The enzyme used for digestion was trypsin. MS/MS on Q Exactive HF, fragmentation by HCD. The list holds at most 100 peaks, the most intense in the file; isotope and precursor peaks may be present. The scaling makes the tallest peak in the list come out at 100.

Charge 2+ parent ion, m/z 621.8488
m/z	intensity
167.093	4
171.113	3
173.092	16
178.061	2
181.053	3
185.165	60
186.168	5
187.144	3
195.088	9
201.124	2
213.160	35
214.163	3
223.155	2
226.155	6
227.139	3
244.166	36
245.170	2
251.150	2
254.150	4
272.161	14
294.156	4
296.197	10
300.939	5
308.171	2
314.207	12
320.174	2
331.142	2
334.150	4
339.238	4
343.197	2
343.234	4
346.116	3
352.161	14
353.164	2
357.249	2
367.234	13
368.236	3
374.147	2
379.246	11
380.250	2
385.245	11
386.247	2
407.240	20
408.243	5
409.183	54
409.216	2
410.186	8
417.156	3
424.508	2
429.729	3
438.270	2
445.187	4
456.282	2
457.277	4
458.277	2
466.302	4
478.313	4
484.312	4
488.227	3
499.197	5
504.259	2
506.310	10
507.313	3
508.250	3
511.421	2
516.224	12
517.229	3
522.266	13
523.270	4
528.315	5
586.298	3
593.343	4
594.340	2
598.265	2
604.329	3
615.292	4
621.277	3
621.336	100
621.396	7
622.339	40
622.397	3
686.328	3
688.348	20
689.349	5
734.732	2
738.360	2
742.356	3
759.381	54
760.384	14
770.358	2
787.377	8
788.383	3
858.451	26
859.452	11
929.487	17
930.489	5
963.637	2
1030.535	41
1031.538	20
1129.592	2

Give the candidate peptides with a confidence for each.
LVTAVAC(cam)ANVPK
Match confidence: 0.99
Other possibilities: none

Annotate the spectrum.
y_2 = 244.166; y_3 = 343.234; y_4 = 457.277; y_5 = 528.315; y_6 = 688.348; y_7 = 759.381; y_8 = 858.451; y_8^2 = 429.729; y_9 = 929.487; y_10 = 1030.535; b_2 = 213.160; b_3 = 314.207; b_4 = 385.245; b_5 = 484.312; y_2-H2O = 226.155; y_2-NH3 = 227.139; y_7-NH3 = 742.356; b_3-H2O = 296.197; b_4-H2O = 367.234; b_5-H2O = 466.302; a_2 = 185.165; a_4 = 357.249; AV internal = 171.113; TA internal = 173.092; VT internal = 201.124; VTA-H2O internal = 254.150; VTA internal = 272.161; VAC(cam) internal = 331.142; TAVA internal = 343.197; C(cam)AN internal = 346.116; AC(cam)AN internal = 417.156; C(cam)ANV internal = 445.187; a_2+i = 186.168; b_2+i = 214.163; y_2+i = 245.170; b_4-H2O+i = 368.236; b_4+i = 386.247; y_4+i = 458.277; y_6+i = 689.349; y_7+i = 760.384; y_8+i = 859.452; y_9+i = 930.489; y_10+i = 1031.538

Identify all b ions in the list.
b2, b3, b4 and b5.

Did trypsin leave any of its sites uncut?
No missed cleavages.

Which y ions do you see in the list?
y2, y3, y4, y5, y6, y7, y8, y9 and y10.